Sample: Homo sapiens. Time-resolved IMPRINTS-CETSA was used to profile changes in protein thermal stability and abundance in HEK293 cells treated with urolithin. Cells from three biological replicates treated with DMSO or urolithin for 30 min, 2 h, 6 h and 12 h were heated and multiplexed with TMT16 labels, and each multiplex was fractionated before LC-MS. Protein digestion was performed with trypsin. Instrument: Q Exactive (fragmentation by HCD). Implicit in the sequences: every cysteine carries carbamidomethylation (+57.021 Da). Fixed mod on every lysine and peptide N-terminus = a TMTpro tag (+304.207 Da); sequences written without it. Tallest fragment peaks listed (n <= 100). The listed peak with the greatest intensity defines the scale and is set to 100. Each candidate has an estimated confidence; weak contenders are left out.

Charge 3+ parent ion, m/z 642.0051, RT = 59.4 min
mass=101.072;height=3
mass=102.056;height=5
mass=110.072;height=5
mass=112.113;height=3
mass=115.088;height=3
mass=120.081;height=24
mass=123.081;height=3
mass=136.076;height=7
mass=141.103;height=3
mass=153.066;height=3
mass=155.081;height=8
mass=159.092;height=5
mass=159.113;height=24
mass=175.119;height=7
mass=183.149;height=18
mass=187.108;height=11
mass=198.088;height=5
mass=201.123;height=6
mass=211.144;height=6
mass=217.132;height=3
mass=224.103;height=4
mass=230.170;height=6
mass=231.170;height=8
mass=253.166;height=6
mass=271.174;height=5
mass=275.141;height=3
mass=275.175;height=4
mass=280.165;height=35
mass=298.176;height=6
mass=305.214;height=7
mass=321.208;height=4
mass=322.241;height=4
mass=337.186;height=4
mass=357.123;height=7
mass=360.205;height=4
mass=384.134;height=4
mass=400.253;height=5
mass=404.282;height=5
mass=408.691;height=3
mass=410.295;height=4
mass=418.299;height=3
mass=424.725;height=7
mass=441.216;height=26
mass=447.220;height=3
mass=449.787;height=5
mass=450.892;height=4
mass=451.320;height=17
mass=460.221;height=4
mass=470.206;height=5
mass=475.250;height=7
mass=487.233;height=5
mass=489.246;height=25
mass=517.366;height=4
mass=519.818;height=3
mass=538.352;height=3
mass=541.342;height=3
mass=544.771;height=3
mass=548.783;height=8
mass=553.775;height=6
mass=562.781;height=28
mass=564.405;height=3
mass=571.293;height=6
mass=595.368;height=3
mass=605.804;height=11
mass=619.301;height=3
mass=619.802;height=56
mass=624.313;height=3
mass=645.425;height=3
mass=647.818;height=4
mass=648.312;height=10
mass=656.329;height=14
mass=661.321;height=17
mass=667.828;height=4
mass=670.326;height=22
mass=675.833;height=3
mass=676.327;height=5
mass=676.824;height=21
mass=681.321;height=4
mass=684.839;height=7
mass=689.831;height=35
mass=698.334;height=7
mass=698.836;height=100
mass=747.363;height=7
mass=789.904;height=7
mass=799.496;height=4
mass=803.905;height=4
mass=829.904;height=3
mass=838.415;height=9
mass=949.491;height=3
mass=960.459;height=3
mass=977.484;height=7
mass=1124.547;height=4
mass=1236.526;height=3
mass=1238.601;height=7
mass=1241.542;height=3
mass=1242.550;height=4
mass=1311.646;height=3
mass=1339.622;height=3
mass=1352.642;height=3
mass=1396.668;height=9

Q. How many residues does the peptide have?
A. Residue count: 14.

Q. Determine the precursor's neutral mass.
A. Evaluating 3 × (m/z − 1.00728) gives 1922.993 Da.

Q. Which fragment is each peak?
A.
231.17 → y2 +VL
360.21 → b3^2 +REE
424.73 → b4^2 +E
977.48 → b5 +E
489.25 → b5^2
1124.55 → b6 +F
562.78 → b6^2
1238.60 → b7 +N
619.80 → b7^2
670.33 → b8^2 +T
1396.67 → b9 +G
698.84 → b9^2
747.36 → b10^2 +P
803.91 → b11^2 +L
960.46 → b5-NH3
553.78 → b6-H2O^2
661.32 → b8-H2O^2
689.83 → b9-H2O^2
838.42 → b12-H2O^2
949.49 → a5
155.08 → int. GP
159.11 → int. SV-CO
183.15 → int. PL-CO
187.11 → int. SV
201.12 → int. LS
211.14 → int. PL
280.17 → int. PLS-H2O
298.18 → int. PLS
102.06 → E immonium
120.08 → F immonium
305.21 → tag ion

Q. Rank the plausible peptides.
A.
* REEEEFNTGPLSVL (confidence 0.99)

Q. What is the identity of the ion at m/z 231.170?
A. m/z 231.170 is identified as y2, representing the last 2 residues (VL), charge 1+.

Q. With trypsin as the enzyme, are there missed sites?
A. missed=1; after R1.